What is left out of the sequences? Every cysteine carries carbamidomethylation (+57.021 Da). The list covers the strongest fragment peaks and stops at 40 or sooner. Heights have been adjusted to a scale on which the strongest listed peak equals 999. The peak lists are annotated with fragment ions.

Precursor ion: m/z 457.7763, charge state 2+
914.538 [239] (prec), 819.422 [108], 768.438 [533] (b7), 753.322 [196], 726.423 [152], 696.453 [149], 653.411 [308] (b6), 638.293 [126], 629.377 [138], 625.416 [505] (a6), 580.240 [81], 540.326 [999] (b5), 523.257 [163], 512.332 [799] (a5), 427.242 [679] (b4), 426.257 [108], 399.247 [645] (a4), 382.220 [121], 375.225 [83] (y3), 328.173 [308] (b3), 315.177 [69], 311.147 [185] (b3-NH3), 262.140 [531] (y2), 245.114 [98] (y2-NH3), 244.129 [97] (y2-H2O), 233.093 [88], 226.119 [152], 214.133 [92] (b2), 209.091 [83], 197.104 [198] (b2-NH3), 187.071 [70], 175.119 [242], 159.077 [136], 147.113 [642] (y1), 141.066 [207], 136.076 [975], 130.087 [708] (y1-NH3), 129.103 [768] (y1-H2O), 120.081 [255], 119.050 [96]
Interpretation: GRNVLLDK
Confidence: 50%
Other candidates: GRNVLIDK, 50%

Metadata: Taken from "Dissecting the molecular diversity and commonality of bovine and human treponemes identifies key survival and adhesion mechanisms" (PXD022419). Sample conditions: material: cell pellet. Peptides were generated by digestion with trypsin. Measured on Q Exactive.